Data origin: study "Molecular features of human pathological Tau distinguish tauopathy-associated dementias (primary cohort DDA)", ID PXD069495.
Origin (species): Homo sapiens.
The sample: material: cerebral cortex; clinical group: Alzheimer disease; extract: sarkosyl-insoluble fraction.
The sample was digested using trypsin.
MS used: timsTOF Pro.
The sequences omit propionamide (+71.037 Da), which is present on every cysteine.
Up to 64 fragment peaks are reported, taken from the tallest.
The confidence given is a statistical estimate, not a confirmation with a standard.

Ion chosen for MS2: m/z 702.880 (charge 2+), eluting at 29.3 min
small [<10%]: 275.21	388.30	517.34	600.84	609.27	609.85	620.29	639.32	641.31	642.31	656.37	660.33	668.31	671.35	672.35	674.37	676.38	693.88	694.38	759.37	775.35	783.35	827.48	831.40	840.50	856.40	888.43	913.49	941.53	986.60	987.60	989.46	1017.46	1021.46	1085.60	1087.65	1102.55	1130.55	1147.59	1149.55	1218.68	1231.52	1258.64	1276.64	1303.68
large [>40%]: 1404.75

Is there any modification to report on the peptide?
The answer is no.

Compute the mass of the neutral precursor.
1403.745 Da, from (m/z − 1.00728) × 2.

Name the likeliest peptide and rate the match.
* GEMTALREELKK, very high, 99%

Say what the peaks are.
275.21 = y2 | 517.34 = y4 | 986.60 = y8 | 1087.65 = y9 | 1218.68 = y10 | 609.85 = y10++ | 674.37 = y11++ | 759.37 = b7 | 888.43 = b8 | 1017.46 = b9 | 1130.55 = b10 | 1258.64 = b11 | 600.84 = y10-H2O++ | 1102.55 = a10 | 693.88 = precursor-H2O++ | 1404.75 = precursor | 694.38 = precursor-H2O++ isotope | 987.60 = y8 isotope